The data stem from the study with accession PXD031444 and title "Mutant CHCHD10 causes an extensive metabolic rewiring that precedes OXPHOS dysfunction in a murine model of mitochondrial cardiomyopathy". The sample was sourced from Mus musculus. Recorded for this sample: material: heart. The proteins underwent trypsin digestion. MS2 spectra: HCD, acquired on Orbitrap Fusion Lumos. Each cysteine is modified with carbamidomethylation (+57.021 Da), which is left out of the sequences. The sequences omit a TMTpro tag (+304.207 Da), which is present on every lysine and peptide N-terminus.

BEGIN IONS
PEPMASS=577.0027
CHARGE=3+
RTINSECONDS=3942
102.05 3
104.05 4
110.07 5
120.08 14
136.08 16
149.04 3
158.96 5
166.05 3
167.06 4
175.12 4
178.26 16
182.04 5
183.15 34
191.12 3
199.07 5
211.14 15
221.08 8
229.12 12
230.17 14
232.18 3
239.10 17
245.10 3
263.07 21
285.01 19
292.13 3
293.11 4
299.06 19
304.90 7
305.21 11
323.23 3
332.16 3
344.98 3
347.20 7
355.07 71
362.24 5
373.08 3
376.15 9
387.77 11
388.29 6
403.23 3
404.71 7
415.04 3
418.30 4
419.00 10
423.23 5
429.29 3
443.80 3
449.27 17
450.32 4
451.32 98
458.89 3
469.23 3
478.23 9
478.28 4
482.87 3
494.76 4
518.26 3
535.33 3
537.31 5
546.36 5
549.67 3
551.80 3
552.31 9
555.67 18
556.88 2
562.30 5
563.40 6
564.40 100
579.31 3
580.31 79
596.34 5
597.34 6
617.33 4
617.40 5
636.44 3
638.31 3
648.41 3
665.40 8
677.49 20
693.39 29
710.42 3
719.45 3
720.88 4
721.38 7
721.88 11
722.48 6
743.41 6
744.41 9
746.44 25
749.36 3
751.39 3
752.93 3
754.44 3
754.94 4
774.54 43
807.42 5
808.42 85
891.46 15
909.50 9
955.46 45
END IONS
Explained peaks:
mz,ion
451.32,y1 +K
564.40,y2 +L
677.49,y3 +L
774.54,y4 +P
387.77,y4 2+
362.24,b1 +G
449.27,b2 +S
580.31,b3 +M
693.39,b4 +I
808.42,b5 +D
955.46,b6 +M[Oxidation]
562.30,b3-H2O
891.46,b6-CH4SO
552.31,a3
665.40,a4
555.67,precursor-CH4SO 3+
183.15,int. PL-CO
211.14,int. PL
229.12,int. ID
245.10,int. M[Oxidation]P
263.07,int. DM[Oxidation]
332.16,int. SMI
376.15,int. IDM[Oxidation]
104.05,imm M
305.21,intact tag
Peptide: GSMIDM[Oxidation]PLLK
Assignment confidence: 99%
Mods: oxidation on M6; Intensity explained: 58%; Bond coverage: 9 of 9; Neutral mass: 1727.986 Da; Order not fixed by the main ion series: none